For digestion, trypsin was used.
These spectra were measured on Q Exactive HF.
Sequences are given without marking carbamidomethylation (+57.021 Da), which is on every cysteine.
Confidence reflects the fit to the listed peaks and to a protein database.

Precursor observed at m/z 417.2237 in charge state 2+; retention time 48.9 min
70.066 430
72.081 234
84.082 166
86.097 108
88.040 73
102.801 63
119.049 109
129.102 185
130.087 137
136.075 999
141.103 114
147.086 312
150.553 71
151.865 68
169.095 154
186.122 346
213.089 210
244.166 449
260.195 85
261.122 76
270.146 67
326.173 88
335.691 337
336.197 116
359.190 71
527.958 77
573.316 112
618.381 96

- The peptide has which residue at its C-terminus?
  K, that is, lysine.

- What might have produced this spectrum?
  YPDLTPK, 0.90

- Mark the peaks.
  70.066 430 imm(P)
72.081 234 n/a
84.082 166 imm(K-NH3)
86.097 108 imm(L/I)
88.040 73 imm(D)
102.801 63 n/a
119.049 109 n/a
129.102 185 y1-H2O
130.087 137 y1-NH3
136.075 999 imm(Y)
141.103 114 n/a
147.086 312 n/a
150.553 71 n/a
151.865 68 n/a
169.095 154 n/a
186.122 346 n/a
213.089 210 int. PD
244.166 449 y2
260.195 85 n/a
261.122 76 b2
270.146 67 n/a
326.173 88 int. PDL
335.691 337 y6++
336.197 116 n/a
359.190 71 n/a
527.958 77 n/a
573.316 112 y5
618.381 96 n/a

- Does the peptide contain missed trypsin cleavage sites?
  Zero.

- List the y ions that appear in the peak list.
  y2, y5 and y6.

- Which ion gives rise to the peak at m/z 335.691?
  m/z 335.691: y6++, the last 6 residues (PDLTPK), charge 2+.